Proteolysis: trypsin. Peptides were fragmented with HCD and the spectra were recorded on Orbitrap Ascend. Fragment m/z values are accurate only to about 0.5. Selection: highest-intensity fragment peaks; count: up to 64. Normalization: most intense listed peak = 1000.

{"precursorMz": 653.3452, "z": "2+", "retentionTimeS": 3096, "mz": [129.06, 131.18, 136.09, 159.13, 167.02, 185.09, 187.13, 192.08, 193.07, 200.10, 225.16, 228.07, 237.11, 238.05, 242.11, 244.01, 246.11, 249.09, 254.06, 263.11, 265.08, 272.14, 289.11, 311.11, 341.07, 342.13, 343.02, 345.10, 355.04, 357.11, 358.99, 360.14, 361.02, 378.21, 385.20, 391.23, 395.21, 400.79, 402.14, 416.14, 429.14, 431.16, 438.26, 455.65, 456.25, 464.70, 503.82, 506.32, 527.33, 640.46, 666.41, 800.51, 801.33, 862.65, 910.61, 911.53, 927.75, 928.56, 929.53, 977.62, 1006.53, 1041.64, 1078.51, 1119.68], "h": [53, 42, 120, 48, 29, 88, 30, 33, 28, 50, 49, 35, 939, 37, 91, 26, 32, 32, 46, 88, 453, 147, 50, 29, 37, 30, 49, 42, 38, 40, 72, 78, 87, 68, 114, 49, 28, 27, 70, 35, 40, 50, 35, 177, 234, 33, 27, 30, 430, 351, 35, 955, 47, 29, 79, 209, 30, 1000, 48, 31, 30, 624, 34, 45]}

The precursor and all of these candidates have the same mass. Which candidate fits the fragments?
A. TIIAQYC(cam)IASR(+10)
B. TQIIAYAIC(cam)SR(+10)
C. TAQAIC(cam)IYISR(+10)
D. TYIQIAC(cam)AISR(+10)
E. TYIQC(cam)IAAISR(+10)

Option E: TYIQC(cam)IAAISR(+10).

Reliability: secure
Identified fragments:
185.09 y_1
272.14 y_2
385.20 y_3
456.25 y_4
527.33 y_5
640.46 y_6
800.51 y_7
400.79 y_7^2
928.56 y_8
1041.64 y_9
265.08 b_2
378.21 b_3
506.32 b_4
666.41 b_5
254.06 y_2-18
438.26 y_4-18
911.53 y_8-17
360.14 b_3-18
237.11 a_2
1006.53 a_9
136.09 Imm-Y
801.33 y_7+i
929.53 y_8+i